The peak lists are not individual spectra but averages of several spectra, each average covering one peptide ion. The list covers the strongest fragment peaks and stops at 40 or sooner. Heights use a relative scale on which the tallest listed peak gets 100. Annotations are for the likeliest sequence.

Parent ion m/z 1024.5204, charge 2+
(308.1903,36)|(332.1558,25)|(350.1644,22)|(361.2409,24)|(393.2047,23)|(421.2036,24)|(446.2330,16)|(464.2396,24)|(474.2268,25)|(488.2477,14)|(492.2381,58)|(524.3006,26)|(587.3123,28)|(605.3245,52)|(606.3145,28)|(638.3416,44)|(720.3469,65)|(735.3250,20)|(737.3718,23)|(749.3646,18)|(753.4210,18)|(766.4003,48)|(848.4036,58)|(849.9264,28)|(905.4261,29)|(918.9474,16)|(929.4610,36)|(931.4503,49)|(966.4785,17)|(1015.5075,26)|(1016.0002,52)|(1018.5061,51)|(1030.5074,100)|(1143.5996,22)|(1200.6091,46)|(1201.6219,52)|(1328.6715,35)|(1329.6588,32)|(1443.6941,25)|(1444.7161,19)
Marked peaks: 361.2409 [y3] | 524.3006 [y4] | 638.3416 [y5] | 766.4003 [y6] | 929.4610 [y7] | 1030.5074 [y8] | 1143.5996 [y9] | 1200.6091 [y10] | 1328.6715 [y11] | 1443.6941 [y12] | 849.9264 [y15^2+] | 931.4503 [y16^2+] | 350.1644 [b3] | 421.2036 [b4] | 492.2381 [b5] | 605.3245 [b6] | 720.3469 [b7] | 848.4036 [b8] | 905.4261 [b9] | 1018.5061 [b10] | 332.1558 [b3-H2O] | 474.2268 [b5-H2O] | 587.3123 [b6-H2O] | 393.2047 [a4] | 464.2396 [a5] | 1015.5075 [precursor-H2O^2+] | 1016.0002 [precursor-NH3^2+] | 1201.6219 [y10 isotope] | 1329.6588 [y11 isotope] | 1444.7161 [y12 isotope]
Peptide call: VSYAALDQGITYQNYLTK (confidence 99%)
Intensity explained: 85% | Order not shown by the fragments: V1-S2, L16-K18

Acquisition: Taxon: Zea mays. Which fragmentation method? CID.